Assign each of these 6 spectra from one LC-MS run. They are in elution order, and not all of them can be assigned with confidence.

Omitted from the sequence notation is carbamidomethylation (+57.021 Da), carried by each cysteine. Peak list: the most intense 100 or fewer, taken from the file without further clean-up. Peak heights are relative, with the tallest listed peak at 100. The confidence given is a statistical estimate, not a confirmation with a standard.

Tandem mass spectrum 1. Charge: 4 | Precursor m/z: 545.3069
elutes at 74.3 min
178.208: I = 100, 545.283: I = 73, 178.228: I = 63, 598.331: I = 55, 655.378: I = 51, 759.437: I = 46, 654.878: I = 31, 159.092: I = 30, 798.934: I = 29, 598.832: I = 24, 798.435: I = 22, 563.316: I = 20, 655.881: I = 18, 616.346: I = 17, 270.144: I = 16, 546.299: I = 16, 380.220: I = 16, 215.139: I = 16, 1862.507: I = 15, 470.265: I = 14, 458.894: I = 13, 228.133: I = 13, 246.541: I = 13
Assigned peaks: {"563.316": "y5", "759.437": "y7 +PV", "380.220": "y7^2+", "598.331": "y10^2+ +K(gg)GH", "654.878": "y11^2+ +L", "798.435": "y13^2+ +TW", "228.133": "b2 +VQ", "470.265": "b4 +EI", "215.139": "int IT", "159.092": "immonium W", "598.832": "y10^2+ 13C", "798.934": "y13^2+ 13C"}
Rank 1: VQEIITWLK(gg)GHPVSTLSR
Confidence: fairly confident, 90%
Other possibilities: n/a
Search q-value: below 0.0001 | Protein: 5'-3' exoribonuclease 1 (XRN1, Q8IZH2) | Protein positions: 1027-1044 | Organism: Homo sapiens | Stretches of unproven order: V1-Q2, E3-I4, T6-W7, K9-H11, P12-V13, S14-R18

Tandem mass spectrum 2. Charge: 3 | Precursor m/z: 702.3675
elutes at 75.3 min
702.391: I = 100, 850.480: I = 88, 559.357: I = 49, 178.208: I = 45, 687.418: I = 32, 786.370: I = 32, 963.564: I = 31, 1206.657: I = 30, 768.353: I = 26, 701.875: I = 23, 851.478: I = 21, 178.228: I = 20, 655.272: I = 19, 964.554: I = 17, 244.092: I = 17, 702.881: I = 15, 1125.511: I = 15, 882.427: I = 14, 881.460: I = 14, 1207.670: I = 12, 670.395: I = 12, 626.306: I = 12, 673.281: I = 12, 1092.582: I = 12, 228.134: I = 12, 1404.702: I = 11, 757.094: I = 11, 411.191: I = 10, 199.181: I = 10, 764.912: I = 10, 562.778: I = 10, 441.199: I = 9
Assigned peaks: {"559.357": "y4", "687.418": "y5 +Q", "850.480": "y6 +Y", "963.564": "y7 +L", "1206.657": "y9 +NE", "673.281": "b6", "786.370": "b7 +L", "670.395": "y5-NH3", "655.272": "b6-H2O", "768.353": "b7-H2O", "882.427": "b8-NH3", "1125.511": "b10-NH3", "228.134": "int IN", "244.092": "int NE", "851.478": "y6 13C", "1207.670": "y9 13C"}
Rank 1: QTEQADLINELYQGK(gg)LK
Confidence: fairly confident, 90%
Other possibilities: n/a
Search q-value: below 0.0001 | Protein: Ubiquitin carboxyl-terminal hydrolase 47 (USP47, Q96K76) | Protein positions: 290-306 | Organism: Homo sapiens | Stretches of unproven order: Q1-D6, N9-E10, G14-K17

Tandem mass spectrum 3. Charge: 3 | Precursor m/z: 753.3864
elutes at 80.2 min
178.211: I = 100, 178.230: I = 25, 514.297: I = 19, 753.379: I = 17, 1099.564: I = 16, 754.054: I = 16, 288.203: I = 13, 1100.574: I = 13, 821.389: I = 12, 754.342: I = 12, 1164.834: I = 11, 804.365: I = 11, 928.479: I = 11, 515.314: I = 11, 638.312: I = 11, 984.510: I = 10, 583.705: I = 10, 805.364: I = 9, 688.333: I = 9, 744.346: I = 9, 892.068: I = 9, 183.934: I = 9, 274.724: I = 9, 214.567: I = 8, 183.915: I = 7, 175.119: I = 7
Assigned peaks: {"175.119": "y1 +R", "288.203": "y2 +L", "514.297": "y4 +PE", "1099.564": "y9", "804.365": "b6", "805.364": "b6 13C", "1100.574": "y9 13C"}
Rank 1: HVQEFYK(gg)LDEDIIPELR
Confidence: fairly confident, 90%
Other possibilities: n/a
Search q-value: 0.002 | Protein: Zinc finger MYM-type protein 1 (ZMYM1, Q5SVZ6) | Protein positions: 1012-1028 | Organism: Homo sapiens | Stretches of unproven order: H1-Y6, K7-L8, D9-I13, P14-E15

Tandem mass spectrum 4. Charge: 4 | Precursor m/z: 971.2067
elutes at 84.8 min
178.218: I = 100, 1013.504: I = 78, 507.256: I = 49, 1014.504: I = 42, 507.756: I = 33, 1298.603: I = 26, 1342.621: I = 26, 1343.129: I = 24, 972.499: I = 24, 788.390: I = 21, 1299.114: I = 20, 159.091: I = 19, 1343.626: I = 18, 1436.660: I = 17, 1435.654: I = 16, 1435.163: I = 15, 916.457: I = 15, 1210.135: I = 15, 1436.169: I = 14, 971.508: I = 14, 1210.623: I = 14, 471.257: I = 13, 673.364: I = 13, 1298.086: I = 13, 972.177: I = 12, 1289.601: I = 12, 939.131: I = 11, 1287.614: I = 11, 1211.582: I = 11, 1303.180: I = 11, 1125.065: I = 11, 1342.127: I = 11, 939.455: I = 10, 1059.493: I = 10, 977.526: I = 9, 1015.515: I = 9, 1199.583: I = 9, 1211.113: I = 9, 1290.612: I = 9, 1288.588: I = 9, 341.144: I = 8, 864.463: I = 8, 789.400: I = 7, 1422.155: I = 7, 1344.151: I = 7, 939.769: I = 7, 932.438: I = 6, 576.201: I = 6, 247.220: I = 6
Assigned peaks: {"673.364": "y6", "788.390": "y7 +D", "916.457": "y8 +Q", "1013.504": "y9 +P", "507.256": "y9^2+", "1199.583": "y10 +W", "471.257": "b3 +LDK(gg)", "1059.493": "b8", "1287.614": "b10 +VE", "1342.127": "b23^2+", "1435.163": "b24^2+ +W", "1289.601": "y23-NH3^2+", "341.144": "int PQD", "159.091": "immonium W", "507.756": "y9^2+ 13C", "789.400": "y7 13C", "1014.504": "y9 13C", "1015.515": "y9 13C2", "1342.621": "b23^2+ 13C", "1343.129": "b23^2+ 13C2", "1343.626": "b23^2+ 13C3", "1435.654": "b24^2+ 13C"}
Rank 1: LDK(gg)PCPAYVEPMTVVCHLEGSGQWPQDAEAVQR
Confidence: fairly confident, 90%
Other possibilities: n/a
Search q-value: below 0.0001 | Protein: Nucleolar protein 6 (NOL6, Q9H6R4) | Protein positions: 724-756 | Organism: Homo sapiens | Stretches of unproven order: L1-K3, P4-Y8, V9-E10, P11-Q23, A28-R33

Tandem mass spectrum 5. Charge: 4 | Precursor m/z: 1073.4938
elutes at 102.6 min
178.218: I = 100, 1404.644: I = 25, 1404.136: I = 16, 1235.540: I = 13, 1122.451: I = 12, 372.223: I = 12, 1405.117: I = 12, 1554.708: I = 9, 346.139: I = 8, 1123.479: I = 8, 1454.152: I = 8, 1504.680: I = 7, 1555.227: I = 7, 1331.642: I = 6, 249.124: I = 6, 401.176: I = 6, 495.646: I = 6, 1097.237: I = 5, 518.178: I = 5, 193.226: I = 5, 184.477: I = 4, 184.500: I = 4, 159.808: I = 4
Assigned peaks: {"372.223": "y3 +PQK", "1122.451": "y9", "1235.540": "y10 +I", "1404.136": "y23^2+", "1554.708": "y26^2+ +TTV", "346.139": "b3-H2O", "249.124": "a2", "1404.644": "y23^2+ 13C"}
Rank 1: EFSMADFLLETTVSDFGQSHLTEEK(gg)VISDCECVPQK
Confidence: tentative, 60%
Other possibilities: other [tentative, 40%]

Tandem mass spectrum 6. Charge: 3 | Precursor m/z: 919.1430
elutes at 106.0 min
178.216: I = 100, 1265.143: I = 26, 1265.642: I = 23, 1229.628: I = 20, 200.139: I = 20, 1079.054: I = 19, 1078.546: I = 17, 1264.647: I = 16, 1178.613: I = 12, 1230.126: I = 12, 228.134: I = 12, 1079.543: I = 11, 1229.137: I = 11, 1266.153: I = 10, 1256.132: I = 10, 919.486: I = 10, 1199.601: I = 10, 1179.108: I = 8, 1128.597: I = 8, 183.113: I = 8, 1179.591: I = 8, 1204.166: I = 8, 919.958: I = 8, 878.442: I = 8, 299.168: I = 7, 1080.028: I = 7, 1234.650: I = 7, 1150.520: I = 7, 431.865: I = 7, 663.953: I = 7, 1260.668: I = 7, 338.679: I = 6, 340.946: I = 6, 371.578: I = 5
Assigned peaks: {"1199.601": "y10", "1078.546": "y17^2+", "1178.613": "y19^2+ +TV", "1229.137": "y20^2+ +T", "1264.647": "y21^2+ +A", "228.134": "b2 +NL", "299.168": "b3 +A", "1256.132": "y21-NH3^2+", "200.139": "a2", "1079.054": "y17^2+ 13C", "1179.108": "y19^2+ 13C", "1265.143": "y21^2+ 13C", "1265.642": "y21^2+ 13C2", "1266.153": "y21^2+ 13C3"}
Rank 1: NLATTVTEEILEK(gg)SFSEFGKLER
Confidence: tentative, 55%
Other possibilities: other [tentative, 45%]

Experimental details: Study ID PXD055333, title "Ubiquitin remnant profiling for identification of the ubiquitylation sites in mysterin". The sample was prepared from Homo sapiens. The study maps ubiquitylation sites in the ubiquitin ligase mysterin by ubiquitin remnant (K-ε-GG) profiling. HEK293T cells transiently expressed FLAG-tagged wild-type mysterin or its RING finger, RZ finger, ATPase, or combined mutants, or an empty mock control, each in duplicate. The enzyme used for digestion was trypsin. MS/MS on Orbitrap Fusion Lumos, fragmentation by HCD.